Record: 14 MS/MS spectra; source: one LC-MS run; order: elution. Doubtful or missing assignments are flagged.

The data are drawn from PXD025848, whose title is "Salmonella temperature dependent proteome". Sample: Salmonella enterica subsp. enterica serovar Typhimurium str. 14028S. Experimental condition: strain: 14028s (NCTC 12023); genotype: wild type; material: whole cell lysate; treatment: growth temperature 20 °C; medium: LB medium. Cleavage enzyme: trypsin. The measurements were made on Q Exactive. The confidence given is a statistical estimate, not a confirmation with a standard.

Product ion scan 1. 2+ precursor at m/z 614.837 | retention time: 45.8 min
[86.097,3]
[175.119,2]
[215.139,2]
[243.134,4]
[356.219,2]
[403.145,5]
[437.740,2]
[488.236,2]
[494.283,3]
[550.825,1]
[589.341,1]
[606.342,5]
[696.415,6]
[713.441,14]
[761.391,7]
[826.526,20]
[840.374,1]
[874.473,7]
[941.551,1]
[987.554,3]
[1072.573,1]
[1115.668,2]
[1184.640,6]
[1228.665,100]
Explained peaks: 175.119 (y1); 713.441 (y6); 826.526 (y7); 941.551 (y8); 403.145 (b4); 696.415 (y6-NH3); 1228.665 (precursor); 86.097 (imm L/I)
Best hit: TGEDIPITARR
How sure: high, 90%
PTMs: none; Molecular formula: C51H89N17O18
Looks chimeric with: ELIIGDRQTGK (2+), giving 243.134 (b2); 356.219 (b3); 589.341 (y5); 761.391 (y7); 874.473 (y8); 987.554 (y9)

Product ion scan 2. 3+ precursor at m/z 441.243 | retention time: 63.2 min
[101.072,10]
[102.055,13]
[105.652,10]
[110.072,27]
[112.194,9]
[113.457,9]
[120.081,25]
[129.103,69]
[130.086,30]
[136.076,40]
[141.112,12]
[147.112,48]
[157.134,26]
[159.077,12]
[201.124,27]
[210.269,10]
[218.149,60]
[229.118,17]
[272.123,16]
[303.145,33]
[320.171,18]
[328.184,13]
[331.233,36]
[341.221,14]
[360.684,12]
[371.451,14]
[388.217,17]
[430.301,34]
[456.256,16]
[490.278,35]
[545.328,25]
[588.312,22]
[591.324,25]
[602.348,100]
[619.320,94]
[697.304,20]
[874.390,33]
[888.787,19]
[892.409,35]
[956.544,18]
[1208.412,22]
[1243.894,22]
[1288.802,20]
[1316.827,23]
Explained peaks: 147.112 (y1); 218.149 (y2); 331.233 (y3); 430.301 (y4); 545.328 (y5); 602.348 (y6); 320.171 (b2); 490.278 (b4); 619.320 (b5); 360.684 (b6(2+)); 892.409 (b8); 129.103 (y1-H2O); 130.086 (y1-NH3); 201.124 (y2-NH3); 303.145 (b2-NH3); 591.324 (a5); 159.077 (int. TG); 272.123 (int. GDV); 328.184 (int. DVI); 456.256 (int. RLGE); 102.055 (imm E); 136.076 (imm Y)
Best hit: YRLGETGDVIAK
How sure: very high, 99%
PTMs: none; Molecular formula: C58H96N16O19

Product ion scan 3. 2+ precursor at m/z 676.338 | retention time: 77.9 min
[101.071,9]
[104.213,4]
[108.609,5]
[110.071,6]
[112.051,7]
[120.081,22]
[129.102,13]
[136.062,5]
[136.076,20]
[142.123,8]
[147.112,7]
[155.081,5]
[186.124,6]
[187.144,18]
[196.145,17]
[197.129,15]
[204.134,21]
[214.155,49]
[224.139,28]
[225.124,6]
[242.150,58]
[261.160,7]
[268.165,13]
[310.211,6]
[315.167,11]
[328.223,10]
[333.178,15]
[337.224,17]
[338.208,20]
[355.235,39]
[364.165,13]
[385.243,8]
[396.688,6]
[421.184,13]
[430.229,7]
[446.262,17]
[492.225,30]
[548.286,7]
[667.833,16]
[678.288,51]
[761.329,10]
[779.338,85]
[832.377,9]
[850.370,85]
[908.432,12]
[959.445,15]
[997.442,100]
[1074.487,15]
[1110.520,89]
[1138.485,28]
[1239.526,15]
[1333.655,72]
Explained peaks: 147.112 (y1); 204.134 (y2); 364.165 (y3); 421.184 (y4); 492.225 (y5); 678.288 (y7); 779.338 (y8); 850.370 (y9); 997.442 (y10); 1110.520 (y11); 242.150 (b2); 355.235 (b3); 129.102 (y1-H2O); 186.124 (y2-H2O); 761.329 (y8-H2O); 224.139 (b2-H2O); 225.124 (b2-NH3); 337.224 (b3-H2O); 338.208 (b3-NH3); 101.071 (a1); 214.155 (a2); 261.160 (int. IF); 120.081 (imm F)
Best hit: QLIFATGEAGC[Carbamidomethyl]GK
How sure: very high, 99%
PTMs: carbamidomethylation on C11; Molecular formula: C58H94N16O19S

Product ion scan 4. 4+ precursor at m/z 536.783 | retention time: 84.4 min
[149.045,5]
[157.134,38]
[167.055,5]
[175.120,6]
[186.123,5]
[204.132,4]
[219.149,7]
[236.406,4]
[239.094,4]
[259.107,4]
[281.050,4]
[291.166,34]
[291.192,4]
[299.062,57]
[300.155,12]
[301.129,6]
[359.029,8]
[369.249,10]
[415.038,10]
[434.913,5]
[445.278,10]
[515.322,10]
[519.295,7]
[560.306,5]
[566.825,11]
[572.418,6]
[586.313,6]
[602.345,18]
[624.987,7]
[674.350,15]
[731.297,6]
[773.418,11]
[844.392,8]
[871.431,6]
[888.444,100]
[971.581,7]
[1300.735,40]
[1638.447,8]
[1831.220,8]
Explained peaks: 175.120 (y1); 566.825 (y11(2+)); 602.345 (y12(2+)); 1300.735 (y13); 586.313 (y17(3+)); 301.129 (b2); 731.297 (b6); 844.392 (b7); 971.581 (y9-NH3)
Best hit: YHSLDDLPAGSIVGTSSLRR
How sure: high, 90%
PTMs: none; Molecular formula: C92H150N28O31

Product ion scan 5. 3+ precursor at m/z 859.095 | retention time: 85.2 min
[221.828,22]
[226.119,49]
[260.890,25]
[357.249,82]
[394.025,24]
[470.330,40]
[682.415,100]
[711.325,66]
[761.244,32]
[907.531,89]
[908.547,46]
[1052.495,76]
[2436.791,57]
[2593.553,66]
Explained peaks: 357.249 (y3); 470.330 (y4); 682.415 (y6); 907.531 (y8); 711.325 (b6); 1052.495 (b9); 226.119 (int. QP)
Best hit: MLNHSQPMLQQDSGTPQPDIPLK
How sure: high, 90%
PTMs: none; Molecular formula: C110H179N31O36S2

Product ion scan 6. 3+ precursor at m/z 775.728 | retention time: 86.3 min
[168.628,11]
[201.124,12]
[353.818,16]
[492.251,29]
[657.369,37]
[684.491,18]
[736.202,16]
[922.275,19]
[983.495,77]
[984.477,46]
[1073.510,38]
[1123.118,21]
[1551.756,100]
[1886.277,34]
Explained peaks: 657.369 (y6); 983.495 (y9); 492.251 (y9(2+)); 201.124 (b2); 1073.510 (b10)
Best hit: SLDELKDGSQVAVPNDPTNLGR
How sure: low, 60%

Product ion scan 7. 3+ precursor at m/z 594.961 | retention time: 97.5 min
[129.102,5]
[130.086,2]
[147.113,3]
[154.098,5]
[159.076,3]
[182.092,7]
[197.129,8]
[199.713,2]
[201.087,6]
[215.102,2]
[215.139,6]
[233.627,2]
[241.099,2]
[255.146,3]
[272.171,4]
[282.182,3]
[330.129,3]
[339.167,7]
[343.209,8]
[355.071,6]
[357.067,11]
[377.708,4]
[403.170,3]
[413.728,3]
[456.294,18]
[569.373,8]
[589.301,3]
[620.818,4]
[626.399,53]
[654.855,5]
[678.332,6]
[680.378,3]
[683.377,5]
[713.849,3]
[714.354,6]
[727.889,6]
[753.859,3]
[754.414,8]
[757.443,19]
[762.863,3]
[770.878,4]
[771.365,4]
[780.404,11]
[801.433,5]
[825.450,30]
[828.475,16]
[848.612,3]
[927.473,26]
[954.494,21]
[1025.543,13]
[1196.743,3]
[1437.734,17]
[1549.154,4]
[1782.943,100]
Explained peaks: 147.113 (y1); 780.404 (y6); 927.473 (y7); 620.818 (y10(2+)); 678.332 (y11(2+)); 713.849 (y12(2+)); 770.878 (y13(2+)); 129.102 (y1-H2O); 130.086 (y1-NH3); 339.167 (b3-H2O); 215.139 (a2)
Best hit: ELNADDVVFSFDRQK
How sure: high, 90%
PTMs: none; Molecular formula: C78H119N21O27
Looks chimeric with: SADKAPLAAEAMGIIAPR (3+), giving 159.076 (b2); 272.171 (y2); 343.209 (y3); 456.294 (y4); 626.399 (y6); 683.377 (b7); 754.414 (b8); 757.443 (y7); 825.450 (b9); 828.475 (y8); 954.494 (b10)

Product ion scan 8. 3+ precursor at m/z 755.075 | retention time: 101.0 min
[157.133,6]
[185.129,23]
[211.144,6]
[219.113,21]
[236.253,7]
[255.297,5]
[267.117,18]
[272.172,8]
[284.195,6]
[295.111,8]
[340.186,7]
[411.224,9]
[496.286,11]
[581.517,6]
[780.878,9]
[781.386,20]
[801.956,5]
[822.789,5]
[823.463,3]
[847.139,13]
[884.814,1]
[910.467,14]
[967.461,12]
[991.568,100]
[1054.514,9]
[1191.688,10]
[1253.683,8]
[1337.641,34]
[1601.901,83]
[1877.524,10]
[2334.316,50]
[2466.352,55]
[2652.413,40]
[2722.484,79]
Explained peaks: 272.172 (y2); 991.568 (y9); 496.286 (y9(2+)); 1191.688 (y11); 1601.901 (y15); 185.129 (b2); 284.195 (b3); 1054.514 (b10-H2O); 157.133 (a2); 340.186 (int. PLE); 411.224 (int. PLEA)
Best hit: LAVC[Carbamidomethyl]SMPLEASLPSHSVIVPR
How sure: high, 90%
PTMs: carbamidomethylation on C4; Molecular formula: C99H167N27O29S2

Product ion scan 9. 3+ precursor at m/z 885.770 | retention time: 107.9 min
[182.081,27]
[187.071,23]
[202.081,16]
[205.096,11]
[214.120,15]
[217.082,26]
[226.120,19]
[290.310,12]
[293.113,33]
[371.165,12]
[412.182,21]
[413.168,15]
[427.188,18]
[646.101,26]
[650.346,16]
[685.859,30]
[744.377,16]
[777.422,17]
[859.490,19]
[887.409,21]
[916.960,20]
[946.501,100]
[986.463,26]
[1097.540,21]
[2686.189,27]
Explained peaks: 182.081 (y1); 946.501 (b9); 650.346 (b13(2+)); 685.859 (b14(2+)); 916.960 (b18(2+)); 293.113 (y2-H2O); 1097.540 (y20-NH3(2+)); 427.188 (b5-H2O); 187.071 (int. GE); 202.081 (int. NS); 205.096 (int. FG); 214.120 (int. VN); 217.082 (int. SE); 226.120 (int. PQ)
Best hit: AANSTYKPLPQAGAFGEEVIVNSEY
How sure: low, 60%

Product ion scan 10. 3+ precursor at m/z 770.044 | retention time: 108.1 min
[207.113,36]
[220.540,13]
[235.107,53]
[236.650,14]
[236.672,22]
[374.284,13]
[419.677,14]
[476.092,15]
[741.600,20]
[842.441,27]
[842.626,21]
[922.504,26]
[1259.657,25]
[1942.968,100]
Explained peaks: 922.504 (y8); 1942.968 (y17); 235.107 (b2); 207.113 (a2)
Best hit: YAMPYMWATTGIGYNVDKVK
How sure: low, 60%

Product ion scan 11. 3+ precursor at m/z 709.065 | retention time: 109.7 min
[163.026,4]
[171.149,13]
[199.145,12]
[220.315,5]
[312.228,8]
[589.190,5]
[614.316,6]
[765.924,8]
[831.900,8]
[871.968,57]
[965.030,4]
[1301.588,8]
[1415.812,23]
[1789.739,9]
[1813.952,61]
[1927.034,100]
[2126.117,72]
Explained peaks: 1415.812 (y13); 765.924 (y14(2+)); 871.968 (y16(2+)); 1813.952 (y17); 1927.034 (y18); 199.145 (b2); 312.228 (b3); 171.149 (a2)
Best hit: VVIAPDDERVLLGVAGFQAR
How sure: high, 90%
PTMs: none; Molecular formula: C95H157N27O28

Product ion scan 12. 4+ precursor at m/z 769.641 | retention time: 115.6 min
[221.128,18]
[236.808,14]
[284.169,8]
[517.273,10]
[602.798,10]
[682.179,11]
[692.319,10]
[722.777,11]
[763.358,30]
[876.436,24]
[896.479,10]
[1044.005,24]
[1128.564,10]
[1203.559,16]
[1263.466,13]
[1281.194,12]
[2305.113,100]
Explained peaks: 692.319 (y5); 763.358 (y6); 876.436 (y7); 1044.005 (b20(2+))
Best hit: TYEVKPDEPFLFHAAAGGVGLIAC[Carbamidomethyl]QWAK
How sure: low, 60%

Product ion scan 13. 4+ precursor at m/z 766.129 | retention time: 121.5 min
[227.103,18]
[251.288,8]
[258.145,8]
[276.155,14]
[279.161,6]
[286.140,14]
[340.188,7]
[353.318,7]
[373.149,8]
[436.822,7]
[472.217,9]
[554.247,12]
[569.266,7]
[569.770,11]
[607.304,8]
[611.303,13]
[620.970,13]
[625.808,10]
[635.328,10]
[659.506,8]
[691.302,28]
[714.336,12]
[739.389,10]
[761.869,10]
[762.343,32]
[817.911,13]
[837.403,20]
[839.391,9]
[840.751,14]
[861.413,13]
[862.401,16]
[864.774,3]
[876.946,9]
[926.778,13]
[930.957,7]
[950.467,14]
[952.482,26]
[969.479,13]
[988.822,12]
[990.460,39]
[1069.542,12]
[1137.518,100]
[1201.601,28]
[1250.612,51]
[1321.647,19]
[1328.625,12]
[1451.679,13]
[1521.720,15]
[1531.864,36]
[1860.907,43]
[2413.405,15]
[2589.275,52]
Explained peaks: 276.155 (y2); 554.247 (y4); 691.302 (y5); 762.343 (y6); 861.413 (y7); 990.460 (y8); 1137.518 (y9); 569.266 (y9(2+)); 1250.612 (y10); 625.808 (y10(2+)); 1321.647 (y11); 1521.720 (y13); 817.911 (y14(2+)); 1860.907 (y16); 930.957 (y16(2+)); 620.970 (y16(3+)); 286.140 (b3); 472.217 (b4); 1201.601 (b11); 258.145 (a3); 761.869 (precursor-NH3(4+)); 227.103 (int. PE); 340.188 (int. PEI); 373.149 (int. GEW); 611.303 (int. PEIAEA)
Best hit: VGEWASLRNTSPEIAEAIFEVAHYDEK
How sure: very high, 99%
PTMs: none; Molecular formula: C137H205N35O45

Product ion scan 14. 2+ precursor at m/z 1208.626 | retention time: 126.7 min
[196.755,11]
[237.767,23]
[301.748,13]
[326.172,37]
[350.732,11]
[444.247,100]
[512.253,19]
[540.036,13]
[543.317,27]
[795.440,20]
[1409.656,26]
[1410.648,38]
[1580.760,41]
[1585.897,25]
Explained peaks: 444.247 (y4); 543.317 (y5); 1409.656 (y12); 326.172 (int. PVE); 512.253 (int. PVEW); 1410.648 (y12 M+1)
Best hit: IVPVEWIAVYYDNPDVVPAEK
How sure: low, 60%